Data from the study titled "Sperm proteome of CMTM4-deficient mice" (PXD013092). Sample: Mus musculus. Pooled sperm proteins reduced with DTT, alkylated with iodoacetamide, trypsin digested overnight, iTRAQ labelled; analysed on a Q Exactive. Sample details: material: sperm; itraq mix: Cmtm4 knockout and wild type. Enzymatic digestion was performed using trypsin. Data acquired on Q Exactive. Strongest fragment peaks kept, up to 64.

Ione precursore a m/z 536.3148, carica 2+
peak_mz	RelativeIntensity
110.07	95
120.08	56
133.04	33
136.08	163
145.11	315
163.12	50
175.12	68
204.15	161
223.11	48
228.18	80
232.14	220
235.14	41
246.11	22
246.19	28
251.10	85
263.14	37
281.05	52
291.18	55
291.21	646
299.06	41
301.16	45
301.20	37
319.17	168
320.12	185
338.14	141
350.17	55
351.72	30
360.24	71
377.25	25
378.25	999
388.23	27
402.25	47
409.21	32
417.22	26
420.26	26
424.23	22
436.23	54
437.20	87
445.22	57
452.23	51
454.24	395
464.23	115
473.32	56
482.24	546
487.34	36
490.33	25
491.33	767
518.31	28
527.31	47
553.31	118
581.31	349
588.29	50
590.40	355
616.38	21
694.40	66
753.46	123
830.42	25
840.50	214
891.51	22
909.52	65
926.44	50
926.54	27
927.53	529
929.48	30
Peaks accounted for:
m/z 378.25: y2
m/z 491.33: y3
m/z 291.21: y1
m/z 482.24: b3
m/z 454.24: a3
m/z 590.40: y4
m/z 581.31: b4
m/z 145.11: intact tag
m/z 232.14: b1
m/z 840.50: y6
m/z 319.17: b2
m/z 136.08: immonium Y
m/z 204.15: a1
m/z 753.46: y5
m/z 553.31: a4
m/z 464.23: b3-H2O
m/z 251.10: int SY
m/z 360.24: y2-H2O
m/z 473.32: y3-H2O
m/z 350.17: int SYV
m/z 291.18: a2
m/z 223.11: int SY-CO
m/z 527.31: precursor-H2O++
m/z 301.16: b2-H2O
m/z 235.14: int YV-CO
m/z 263.14: int YV
Hits: {"[iTRAQ4plex]-SSYVLSK[iTRAQ4plex]": 0.99}
Modifications: an iTRAQ 4-plex tag on the N-terminus and an iTRAQ 4-plex tag on K7 | Backbone bonds with an ion: 6 of 6 | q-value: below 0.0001 | Protein match: Glycerol-3-phosphate dehydrogenase, mitochondrial (Gpd2, Q64521) | Organism: Mus musculus | Precursor neutral mass: 1070.615 Da